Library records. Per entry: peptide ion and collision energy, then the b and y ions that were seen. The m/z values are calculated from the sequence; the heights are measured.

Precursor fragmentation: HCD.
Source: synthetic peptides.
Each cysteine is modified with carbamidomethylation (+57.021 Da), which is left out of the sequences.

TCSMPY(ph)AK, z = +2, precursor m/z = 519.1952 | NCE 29
> (147.113 7) [y1]
> (218.150 3) [y2]
> (262.086 30) [b2]
> (279.620 3) [y4^2]
> (349.118 16) [b3]
> (461.180 4) [y3]
> (468.671 12) [y7^2]
> (558.232 100) [y4]
> (689.273 25) [y5]
> (776.305 93) [y6]
> (936.336 3) [y7]

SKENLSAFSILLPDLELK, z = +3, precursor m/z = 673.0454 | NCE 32
> (147.113 3) [y1]
> (216.134 3) [b2]
> (260.197 7) [y2]
> (357.705 18) [y6^2]
> (389.239 4) [y3]
> (414.247 3) [y7^2]
> (459.220 1) [b4]
> (482.740 5) [b9^2]
> (502.324 12) [y4]
> (539.282 1) [b10^2]
> (572.304 6) [b5]
> (617.350 6) [y5]
> (659.336 4) [b6]
> (714.403 100) [y6]
> (730.373 8) [b7]
> (827.487 31) [y7]
> (877.441 6) [b8]
> (940.571 22) [y8]
> (964.473 14) [b9]
> (1053.655 2) [y9]
> (1077.557 15) [b10]
> (1140.688 2) [y10]
> (1190.642 7) [b11]

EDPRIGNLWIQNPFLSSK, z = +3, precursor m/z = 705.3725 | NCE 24
> (147.113 3) [y1]
> (234.145 6) [y2]
> (245.077 6) [b2]
> (321.177 19) [y3]
> (339.695 7) [y6^2]
> (391.693 1) [b7^2]
> (396.716 5) [y7^2]
> (448.235 12) [b8^2]
> (460.745 13) [y8^2]
> (517.287 18) [y9^2]
> (541.275 49) [b9^2]
> (581.329 2) [y5]
> (597.817 30) [b10^2]
> (610.327 13) [y10^2]
> (611.315 3) [b5]
> (661.846 15) [b11^2]
> (666.869 1) [y11^2]
> (678.382 58) [y6]
> (718.868 15) [b12^2]
> (767.394 2) [b13^2]
> (782.379 10) [b7]
> (792.425 61) [y7]
> (840.928 4) [b14^2]
> (895.463 47) [b8]
> (897.470 7) [b15^2]
> (920.484 100) [y8]
> (935.520 20) [y16^2]
> (940.986 3) [b16^2]
> (984.502 1) [b17^2]
> (1033.568 61) [y9]
> (1081.542 46) [b9]
> (1194.627 15) [b10]
> (1219.647 11) [y10]
> (1322.685 3) [b11]
> (1436.728 2) [b12]

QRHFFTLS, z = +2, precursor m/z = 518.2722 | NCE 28
> (106.050 3) [y1]
> (219.134 29) [y2]
> (285.151 10) [b4^2]
> (320.182 4) [y3]
> (358.685 38) [b5^2]
> (409.209 100) [b6^2]
> (422.226 18) [b3]
> (465.751 30) [b7^2]
> (467.250 4) [y4]
> (569.294 31) [b4]
> (716.363 38) [b5]
> (751.377 4) [y6]
> (817.410 47) [b6]
> (930.494 6) [b7]

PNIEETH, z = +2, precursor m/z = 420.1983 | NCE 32
> (156.077 100) [y1]
> (212.103 80) [b2]
> (257.124 54) [y2]
> (325.187 11) [b3]
> (386.167 27) [y3]
> (454.230 4) [b4]
> (515.210 39) [y4]
> (583.272 5) [b5]
> (628.294 46) [y5]
> (742.337 57) [y6]

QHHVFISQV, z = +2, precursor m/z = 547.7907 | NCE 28
> (118.086 30) [y1]
> (246.145 44) [y2]
> (266.125 11) [b2]
> (325.164 27) [b5^2]
> (333.177 64) [y3]
> (381.706 46) [b6^2]
> (403.184 35) [b3]
> (425.222 44) [b7^2]
> (489.251 31) [b8^2]
> (502.252 43) [b4]
> (649.320 100) [b5]
> (762.405 98) [b6]
> (849.437 38) [b7]
> (977.495 15) [b8]